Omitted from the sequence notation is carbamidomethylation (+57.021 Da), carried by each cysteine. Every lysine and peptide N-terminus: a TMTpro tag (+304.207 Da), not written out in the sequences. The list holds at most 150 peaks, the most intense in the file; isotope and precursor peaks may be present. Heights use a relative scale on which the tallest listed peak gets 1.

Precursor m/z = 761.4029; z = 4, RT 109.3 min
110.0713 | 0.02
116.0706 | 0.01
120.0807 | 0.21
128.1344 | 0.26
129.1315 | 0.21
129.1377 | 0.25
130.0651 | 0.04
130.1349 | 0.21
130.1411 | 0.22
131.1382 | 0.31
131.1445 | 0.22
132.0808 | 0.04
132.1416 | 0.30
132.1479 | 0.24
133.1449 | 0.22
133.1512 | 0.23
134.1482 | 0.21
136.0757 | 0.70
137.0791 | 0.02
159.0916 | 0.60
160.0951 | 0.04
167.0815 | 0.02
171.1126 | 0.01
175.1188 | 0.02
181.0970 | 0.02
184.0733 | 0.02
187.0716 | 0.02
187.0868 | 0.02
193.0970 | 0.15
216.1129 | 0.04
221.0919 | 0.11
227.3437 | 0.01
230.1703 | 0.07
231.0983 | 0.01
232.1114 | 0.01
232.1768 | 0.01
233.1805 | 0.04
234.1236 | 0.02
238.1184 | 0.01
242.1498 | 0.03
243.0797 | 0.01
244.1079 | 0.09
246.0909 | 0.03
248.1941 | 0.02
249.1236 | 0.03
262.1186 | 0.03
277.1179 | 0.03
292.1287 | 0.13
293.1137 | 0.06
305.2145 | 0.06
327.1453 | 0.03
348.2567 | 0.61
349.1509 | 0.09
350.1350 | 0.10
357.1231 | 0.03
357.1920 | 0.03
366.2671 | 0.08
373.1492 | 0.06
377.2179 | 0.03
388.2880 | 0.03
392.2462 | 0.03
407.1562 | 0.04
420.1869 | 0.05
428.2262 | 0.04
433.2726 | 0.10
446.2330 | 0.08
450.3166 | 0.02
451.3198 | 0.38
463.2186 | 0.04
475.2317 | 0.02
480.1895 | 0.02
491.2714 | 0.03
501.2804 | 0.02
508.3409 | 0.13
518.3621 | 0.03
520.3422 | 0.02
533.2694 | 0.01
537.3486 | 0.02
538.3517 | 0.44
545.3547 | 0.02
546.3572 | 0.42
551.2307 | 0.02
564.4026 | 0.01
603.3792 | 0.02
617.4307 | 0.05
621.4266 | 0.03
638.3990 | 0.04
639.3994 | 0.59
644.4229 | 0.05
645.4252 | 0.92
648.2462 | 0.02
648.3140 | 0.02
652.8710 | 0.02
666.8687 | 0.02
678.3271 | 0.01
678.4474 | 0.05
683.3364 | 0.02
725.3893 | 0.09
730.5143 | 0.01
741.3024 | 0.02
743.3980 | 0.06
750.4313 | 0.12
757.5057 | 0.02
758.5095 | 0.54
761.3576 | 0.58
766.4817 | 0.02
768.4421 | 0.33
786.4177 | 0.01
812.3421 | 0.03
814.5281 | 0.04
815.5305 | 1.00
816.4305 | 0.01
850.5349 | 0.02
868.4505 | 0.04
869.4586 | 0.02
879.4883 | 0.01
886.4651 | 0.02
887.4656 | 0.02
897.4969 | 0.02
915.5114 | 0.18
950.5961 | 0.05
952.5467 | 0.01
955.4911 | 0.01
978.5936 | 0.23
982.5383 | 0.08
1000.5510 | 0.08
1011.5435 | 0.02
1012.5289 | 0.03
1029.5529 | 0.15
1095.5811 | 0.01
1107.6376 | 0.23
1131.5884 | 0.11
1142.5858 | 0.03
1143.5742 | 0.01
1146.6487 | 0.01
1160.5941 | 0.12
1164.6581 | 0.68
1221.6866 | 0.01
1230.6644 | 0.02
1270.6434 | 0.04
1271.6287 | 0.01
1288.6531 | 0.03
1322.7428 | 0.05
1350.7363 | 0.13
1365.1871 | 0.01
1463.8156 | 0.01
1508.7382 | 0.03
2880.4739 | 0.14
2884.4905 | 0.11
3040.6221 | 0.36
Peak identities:
451.3198: y1 +K
538.3517: y2 +S
639.3994: y3 +T
768.4421: y4 +E
915.5114: y5 +F
1029.5529: y6 +N
1160.5941: y7 +M
1288.6531: y8 +Q
1508.7382: y10 +GY
433.2726: b2 +GA
546.3572: b3 +L
645.4252: b4 +V
758.5095: b5 +L
815.5305: b6 +G
978.5936: b7 +Y
1107.6376: b8 +E
1164.6581: b9 +G
1350.7363: b10 +W
1463.8156: b11 +L
520.3422: y2-H2O
750.4313: y4-H2O
897.4969: y5-H2O
1011.5435: y6-H2O
1012.5289: y6-NH3
1142.5858: y7-H2O
1143.5742: y7-NH3
1270.6434: y8-H2O
1271.6287: y8-NH3
1146.6487: b9-H2O
518.3621: a3
617.4307: a4
730.5143: a5
950.5961: a7
1322.7428: a10
171.1126: internal-LG
187.0716: internal-EG
193.0970: internal-GY-CO
216.1129: internal-GW-CO
221.0919: internal-GY
231.0983: internal-ET
234.1236: internal-NF-CO
242.1498: internal-LAG
244.1079: internal-GW
246.0909: internal-MN
249.1236: internal-FE-CO
262.1186: internal-NF
277.1179: internal-FE
292.1287: internal-YQ
293.1137: internal-YE
349.1509: internal-GYQ
350.1350: internal-GYE
357.1920: internal-GWL
373.1492: internal-EGW
407.1562: internal-GYEG
420.1869: internal-AGYQ
428.2262: internal-GWLA
463.2186: internal-LGYE
480.1895: internal-GYQM
120.0807: imm. F
136.0757: imm. Y
159.0916: imm. W
305.2145: intact tag
128.1344: reporter
129.1315: reporter
129.1377: reporter
130.1349: reporter
130.1411: reporter
131.1382: reporter
131.1445: reporter
132.1416: reporter
132.1479: reporter
133.1449: reporter
133.1512: reporter
134.1482: reporter
137.0791: imm. Y isotope
160.0951: imm. W isotope
Proposed peptides: {"GALVLGYEGWLAGYQMNFETSK": "99%"}
Monoisotopic mass: 3041.5818 Da | Precursor error: +0.2 ppm | Intensity explained: 77% | From protein: Non-selective voltage-gated ion channel VDAC1 (Vdac1, Q9Z2L0) | Location: 140-161 | Residues whose order the peaks leave open: G1-A2, G13-Y14

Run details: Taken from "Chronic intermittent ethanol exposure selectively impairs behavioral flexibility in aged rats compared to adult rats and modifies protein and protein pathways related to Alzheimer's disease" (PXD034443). Sample species: Rattus norvegicus. Sample conditions: material: hippocampus; time: aged (70 weeks old at start); tmt mix: ethanol gavage and water gavage rats; fraction: 14. Protease used: trypsin. The measurements were made on Q Exactive HF.